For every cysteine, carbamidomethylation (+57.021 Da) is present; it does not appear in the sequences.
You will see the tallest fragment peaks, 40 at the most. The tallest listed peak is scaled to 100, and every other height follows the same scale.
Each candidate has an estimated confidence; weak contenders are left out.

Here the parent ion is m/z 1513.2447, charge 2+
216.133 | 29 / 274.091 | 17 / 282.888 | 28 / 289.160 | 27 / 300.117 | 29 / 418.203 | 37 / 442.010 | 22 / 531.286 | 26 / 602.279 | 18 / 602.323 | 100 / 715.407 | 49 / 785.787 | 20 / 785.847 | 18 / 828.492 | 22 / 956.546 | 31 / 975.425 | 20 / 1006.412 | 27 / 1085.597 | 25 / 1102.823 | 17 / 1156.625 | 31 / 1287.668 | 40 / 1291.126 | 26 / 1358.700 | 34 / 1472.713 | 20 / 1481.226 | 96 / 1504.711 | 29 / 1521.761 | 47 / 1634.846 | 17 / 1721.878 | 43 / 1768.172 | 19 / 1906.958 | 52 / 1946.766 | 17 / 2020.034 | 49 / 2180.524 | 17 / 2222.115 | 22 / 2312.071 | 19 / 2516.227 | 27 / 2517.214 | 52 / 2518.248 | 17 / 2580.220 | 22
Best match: (ac)-STSKPNM(ox)SDLGQSLYAMAEQLIALENR
Match confidence: 0.90
Molecular formula: C127H209N35O46S2
Precursor mass error: +7.1 ppm
Intensity explained: 74%
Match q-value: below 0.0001
Protein match: Complement C1q-like protein 4 (LOC115589657, A0A671W0R3)
Measured neutral mass: 3024.475 Da
Order not fixed by the main ion series: S1-K4, P5-M7, S8-D9, G11-Q12, N26-R27
Assigned peaks: y5 (602.323), p-CH4SO++ (1481.226), y23-CH4SO M+1 (2517.214), y17 (1906.958), y18 (2020.034), y6 (715.407), y13 (1521.761), y15 (1721.878), y11 (1287.668), y3 (418.203), y12 (1358.700), y10 (1156.625), y8 (956.546), b3-H2O (300.117), int SK (216.133), y23-CH4SO (2516.227), y2 (289.160), b9 (1006.412), y4 (531.286), y9 (1085.597), y7 (828.492), y23 (2580.220), y20 (2222.115), y14 (1634.846)

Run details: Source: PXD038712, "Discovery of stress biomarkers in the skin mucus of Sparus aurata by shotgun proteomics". This one is from Sparus aurata. Recorded for this sample: material: skin mucus; treatment: repeated net-handling. Cleavage enzyme: trypsin. Mass spectrometer used: Q Exactive.